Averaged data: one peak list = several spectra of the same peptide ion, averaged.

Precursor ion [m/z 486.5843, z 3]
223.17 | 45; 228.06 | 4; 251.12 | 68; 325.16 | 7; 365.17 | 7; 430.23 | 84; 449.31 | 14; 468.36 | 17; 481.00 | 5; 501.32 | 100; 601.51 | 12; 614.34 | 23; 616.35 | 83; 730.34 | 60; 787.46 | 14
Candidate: HISEFDLDAALAR
Est. probability: 0.99
Formula: C64H100N18O21
Calculated mass: 1456.7310 Da
Protein match: Sensor protein KdpD (kdpD, P21865)
Organism: Escherichia coli
Order not fixed by the main ion series: H1-I2, S3-F5, D6-L7, A10-R13
Peak assignments: 430.23: y4, 501.32: y5, 616.35: y6, 251.12: b2, 614.34: b5, 228.06: y2-H2O, 449.31: b4-H2O, 223.17: a2

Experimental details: Source species: Escherichia coli. For these spectra the fragmentation method was HCD. Fragment masses are of low resolution, good to about 0.5 m/z.